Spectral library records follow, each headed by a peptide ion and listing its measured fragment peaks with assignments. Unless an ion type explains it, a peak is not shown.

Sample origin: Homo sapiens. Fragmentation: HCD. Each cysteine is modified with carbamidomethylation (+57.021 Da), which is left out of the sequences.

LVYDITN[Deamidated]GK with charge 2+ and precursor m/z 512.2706
pic 129.102 / 40 [y1-18]
pic 130.086 / 14 [y1-17]
pic 136.076 / 83 [imm Y]
pic 147.113 / 26 [y1]
pic 185.165 / 100 [a2]
pic 204.134 / 17 [y2]
pic 213.159 / 33 [b2]
pic 215.139 / 11 [internal IT]
pic 258.144 / 11 [y5-18(2+)]
pic 319.161 / 25 [y3]
pic 420.208 / 19 [y4]
pic 533.294 / 22 [y5]
pic 648.320 / 14 [y6]
pic 793.370 / 8 [y7-18]
pic 811.382 / 78 [y7]
pic 910.446 / 37 [y8]
Conf.: high